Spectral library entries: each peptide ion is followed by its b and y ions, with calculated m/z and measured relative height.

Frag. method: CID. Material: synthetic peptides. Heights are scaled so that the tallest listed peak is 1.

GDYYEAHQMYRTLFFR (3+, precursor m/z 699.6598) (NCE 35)
235.132 [0.002] (y3^2)
322.187 [0.006] (y2)
336.119 [0.063] (b3)
342.197 [0.003] (y5^2)
418.664 [0.001] (b7^2)
420.248 [0.033] (y6^2)
469.256 [0.029] (y3)
482.693 [0.009] (b8^2)
499.182 [0.019] (b4)
501.780 [0.066] (y7^2)
548.214 [0.003] (b9^2)
567.300 [0.063] (y8^2)
582.340 [0.040] (y4)
628.225 [0.041] (b5)
629.745 [0.057] (b10^2)
631.329 [0.245] (y9^2)
683.388 [0.058] (y5)
699.859 [0.003] (y10^2)
707.796 [0.007] (b11^2)
735.377 [0.686] (y11^2)
758.320 [0.011] (b12^2)
799.898 [1.000] (y12^2)
814.862 [0.013] (b13^2)
836.321 [0.047] (b7)
839.489 [0.004] (y6)
881.430 [0.611] (y13^2)
888.396 [0.030] (b14^2)
961.930 [0.016] (b15^2)
962.962 [0.201] (y14^2)
964.380 [0.091] (b8)
1002.552 [0.003] (y7)
1020.475 [0.004] (y15^2)
1095.420 [0.011] (b9)
1133.592 [0.003] (y8)
1258.483 [0.005] (b10)
1261.651 [0.001] (y9)
1398.710 [0.001] (y10)
1414.584 [0.001] (b11)

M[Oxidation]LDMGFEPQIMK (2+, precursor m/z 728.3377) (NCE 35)
261.127 [0.210] (b2)
278.153 [0.136] (y2)
373.199 [0.009] (y6^2)
376.154 [0.400] (b3)
391.237 [0.069] (y3)
475.244 [0.010] (y8^2)
507.194 [0.269] (b4)
519.296 [0.063] (y4)
564.216 [0.138] (b5)
598.278 [0.045] (y10^2)
616.349 [1.000] (y5)
711.284 [0.393] (b6)
745.391 [0.416] (y6)
840.327 [0.476] (b7)
892.460 [0.382] (y7)
937.379 [0.022] (b8)
949.481 [0.991] (y8)
1065.438 [0.059] (b9)
1080.522 [0.470] (y9)
1178.522 [0.240] (b10)
1195.549 [0.512] (y10)
1308.633 [0.032] (y11)
1309.562 [0.136] (b11)

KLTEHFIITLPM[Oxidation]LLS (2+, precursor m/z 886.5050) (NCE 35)
332.218 [0.002] (y3)
343.234 [0.002] (b3)
435.248 [0.001] (b7^2)
472.277 [0.017] (b4)
479.253 [0.002] (y4)
542.313 [0.002] (b9^2)
576.306 [0.336] (y5)
598.856 [0.006] (b10^2)
609.336 [0.021] (b5)
647.382 [0.007] (b11^2)
689.390 [0.091] (y6)
715.392 [0.001] (y12^2)
720.900 [0.135] (b12^2)
756.404 [0.043] (b6)
777.442 [0.446] (b13^2)
790.438 [0.066] (y7)
822.457 [0.008] (y14^2)
833.984 [1.000] (b14^2)
869.488 [0.146] (b7)
903.522 [0.046] (y8)
982.572 [0.259] (b8)
1016.606 [0.016] (y9)
1083.620 [0.106] (b9)
1163.674 [0.009] (y10)
1196.704 [0.518] (b10)
1293.757 [0.005] (b11)
1300.733 [0.012] (y11)
1429.776 [0.005] (y12)
1440.792 [0.005] (b12)
1530.824 [0.006] (y13)
1553.876 [0.002] (b13)
1643.908 [0.002] (y14)

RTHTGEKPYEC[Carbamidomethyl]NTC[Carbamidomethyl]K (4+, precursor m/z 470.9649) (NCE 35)
147.113 [0.030] (y1)
166.092 [0.008] (b4^3)
185.100 [0.002] (b5^3)
198.111 [0.027] (b3^2)
228.114 [0.002] (b6^3)
248.635 [0.032] (b4^2)
258.156 [0.048] (b2)
261.621 [0.014] (y4^2)
270.812 [0.002] (b7^3)
277.146 [0.009] (b5^2)
303.163 [0.003] (b8^3)
307.143 [0.039] (y2)
341.636 [0.066] (y5^2)
341.667 [0.066] (b6^2)
357.517 [0.022] (b9^3)
395.215 [0.143] (b3)
400.511 [0.048] (y9^3)
400.532 [0.048] (b10^3)
405.714 [0.132] (b7^2)
406.157 [0.045] (y6^2)
408.191 [0.078] (y3)
443.525 [0.323] (y10^3)
454.241 [0.071] (b8^2)
462.532 [1.000] (y11^3)
487.689 [0.002] (y7^2)
491.889 [0.038] (b12^3)
496.215 [0.102] (y12^3)
496.263 [0.102] (b4)
522.234 [0.136] (y4)
525.572 [0.081] (b13^3)
536.215 [0.127] (y8^2)
541.901 [0.036] (y13^3)
553.284 [0.015] (b5)
575.584 [0.007] (y14^3)
578.916 [0.075] (b14^3)
600.263 [0.068] (y9^2)
600.294 [0.068] (b10^2)
664.784 [0.079] (y10^2)
680.309 [0.021] (b11^2)
682.265 [0.146] (y5)
682.327 [0.146] (b6)
693.295 [0.163] (y11^2)
737.331 [0.014] (b12^2)
743.819 [0.102] (y12^2)
787.854 [0.028] (b13^2)
810.422 [0.001] (b7)
811.307 [0.045] (y6)
812.348 [0.019] (y13^2)
907.474 [0.003] (b8)
974.371 [0.006] (y7)
1071.423 [0.016] (y8)
1199.518 [0.004] (y9)
1199.580 [0.004] (b10)

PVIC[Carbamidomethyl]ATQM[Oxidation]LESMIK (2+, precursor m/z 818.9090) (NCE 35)
260.197 [0.105] (y2)
310.213 [0.156] (b3)
391.237 [0.198] (y3)
434.219 [0.028] (y7^2)
470.243 [0.299] (b4)
478.269 [0.489] (y4)
498.249 [0.096] (y8^2)
541.280 [0.334] (b5)
584.291 [0.042] (y10^2)
607.312 [0.449] (y5)
642.328 [0.228] (b6)
664.306 [0.208] (y11^2)
720.396 [0.841] (y6)
770.383 [0.184] (y13^2)
770.387 [0.184] (b7)
867.431 [0.470] (y7)
917.422 [0.261] (b8)
995.490 [0.292] (y8)
1030.506 [0.351] (b9)
1096.538 [0.734] (y9)
1159.549 [0.425] (b10)
1167.575 [0.656] (y10)
1246.581 [0.175] (b11)
1327.605 [1.000] (y11)
1377.621 [0.257] (b12)
1440.690 [0.411] (y12)
1490.705 [0.418] (b13)
1539.758 [0.037] (y13)

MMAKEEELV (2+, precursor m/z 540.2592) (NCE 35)
231.170 [0.075] (y2)
263.088 [0.121] (b2)
296.135 [0.007] (b5^2)
334.125 [0.056] (b3)
360.213 [0.017] (y3)
409.219 [0.042] (y7^2)
425.178 [0.063] (b7^2)
462.220 [0.053] (b4)
481.720 [1.000] (b8^2)
489.255 [0.023] (y4)
591.263 [0.023] (b5)
618.298 [0.013] (y5)
720.305 [0.045] (b6)
746.393 [0.065] (y6)
817.430 [0.407] (y7)
849.348 [0.290] (b7)
948.471 [0.066] (y8)
962.432 [0.271] (b8)

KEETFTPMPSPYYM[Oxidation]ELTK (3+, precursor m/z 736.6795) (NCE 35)
248.160 [0.011] (y2)
258.145 [0.009] (b2)
318.155 [0.001] (b5^2)
319.165 [0.003] (y5^2)
361.245 [0.010] (y3)
387.187 [0.019] (b3)
400.697 [0.010] (y6^2)
417.206 [0.059] (b7^2)
482.228 [0.089] (y7^2)
482.726 [0.069] (b8^2)
488.235 [0.024] (b4)
490.287 [0.039] (y4)
530.755 [0.783] (y8^2)
531.252 [0.783] (b9^2)
574.271 [0.126] (y9^2)
574.768 [0.126] (b10^2)
622.797 [0.921] (y10^2)
623.295 [0.922] (b11^2)
635.304 [0.140] (b5)
637.323 [0.046] (y5)
688.317 [0.054] (y11^2)
704.826 [0.163] (b12^2)
736.351 [0.004] (b6)
786.358 [0.036] (b13^2)
787.367 [0.177] (y13^2)
800.386 [0.088] (y6)
833.404 [0.025] (b7)
859.876 [0.018] (b14^2)
860.902 [0.051] (y14^2)
911.426 [0.032] (y15^2)
924.397 [0.024] (b15^2)
963.449 [0.083] (y7)
964.444 [1.000] (b8)
980.939 [0.037] (b16^2)
1031.463 [0.099] (b17^2)
1040.468 [0.011] (y17^2)
1060.502 [0.359] (y8)
1061.497 [0.198] (b9)
1147.534 [0.064] (y9)
1148.529 [0.241] (b10)
1244.587 [0.232] (y10)
1245.582 [0.152] (b11)
1375.627 [0.009] (y11)
1408.645 [0.004] (b12)
1472.680 [0.002] (y12)
1571.709 [0.001] (b13)

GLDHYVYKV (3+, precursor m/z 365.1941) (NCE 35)
118.086 [0.003] (y1)
171.113 [0.063] (b2)
205.126 [0.003] (y3^2)
212.103 [0.001] (b4^2)
246.181 [0.002] (y2)
254.660 [0.003] (y4^2)
286.140 [0.001] (b3)
336.192 [0.007] (y5^2)
343.169 [0.032] (b6^2)
404.721 [0.012] (y6^2)
409.245 [0.039] (y3)
423.199 [0.002] (b4)
462.235 [1.000] (y7^2)
488.748 [0.003] (b8^2)
508.313 [0.006] (y4)
518.777 [0.003] (y8^2)
586.262 [0.001] (b5)
671.376 [0.007] (y5)
685.330 [0.001] (b6)
808.435 [0.001] (y6)
848.394 [0.001] (b7)

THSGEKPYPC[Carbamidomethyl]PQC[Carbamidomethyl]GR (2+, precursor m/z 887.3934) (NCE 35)
326.146 [0.026] (b3)
383.167 [0.011] (b4)
392.171 [0.011] (y3)
512.210 [0.152] (b5)
519.218 [0.005] (y8^2)
567.745 [0.011] (y9^2)
579.256 [0.003] (b10^2)
617.282 [0.108] (y5)
631.792 [0.024] (y10^2)
640.305 [0.146] (b6)
696.313 [0.003] (y11^2)
724.824 [0.017] (y12^2)
737.358 [0.008] (b7)
768.340 [0.209] (y13^2)
771.827 [0.006] (b13^2)
777.313 [0.011] (y6)
800.338 [0.008] (b14^2)
836.870 [0.047] (y14^2)
874.366 [0.348] (y7)
900.421 [0.090] (b8)
997.474 [0.009] (b9)
1037.429 [0.047] (y8)
1134.482 [1.000] (y9)
1157.504 [0.043] (b10)
1254.557 [0.002] (b11)
1262.577 [0.140] (y10)
1382.616 [0.014] (b12)
1391.620 [0.015] (y11)
1448.641 [0.060] (y12)
1535.673 [0.064] (y13)
1542.646 [0.009] (b13)
1599.668 [0.010] (b14)

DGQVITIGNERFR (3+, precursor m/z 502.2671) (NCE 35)
173.056 [0.052] (b2)
175.119 [0.010] (y1)
239.648 [0.004] (y3^2)
301.114 [0.170] (b3)
304.169 [0.006] (y4^2)
322.187 [0.007] (y2)
361.191 [0.039] (y5^2)
389.701 [0.162] (y6^2)
400.183 [0.192] (b4)
446.243 [0.130] (y7^2)
478.288 [0.044] (y3)
496.767 [0.153] (y8^2)
513.267 [0.040] (b5)
553.309 [1.000] (y9^2)
592.307 [0.003] (b11^2)
602.844 [0.732] (y10^2)
607.331 [0.003] (y4)
614.314 [0.026] (b6)
665.841 [0.004] (b12^2)
666.873 [0.092] (y11^2)
695.383 [0.020] (y12^2)
721.374 [0.001] (y5)
727.398 [0.008] (b7)
778.395 [0.003] (y6)
784.420 [0.007] (b8)
891.480 [0.001] (y7)
898.463 [0.001] (b9)

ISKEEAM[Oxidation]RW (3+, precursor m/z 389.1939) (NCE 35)
165.113 [0.001] (b3^2)
181.103 [0.001] (y2^2)
201.123 [0.016] (b2)
205.097 [0.005] (y1)
229.634 [0.001] (b4^2)
254.620 [0.002] (y3^2)
290.139 [0.007] (y4^2)
294.155 [0.003] (b5^2)
329.218 [0.001] (b3)
329.674 [0.011] (b6^2)
354.660 [0.003] (y5^2)
361.198 [0.007] (y2)
403.192 [0.002] (b7^2)
419.182 [0.001] (y6^2)
458.261 [0.003] (b4)
481.242 [0.014] (b8^2)
483.229 [0.160] (y7^2)
508.234 [0.017] (y3)
526.745 [1.000] (y8^2)
579.271 [0.006] (y4)
587.304 [0.002] (b5)
658.341 [0.001] (b6)
708.313 [0.003] (y5)
837.356 [0.006] (y6)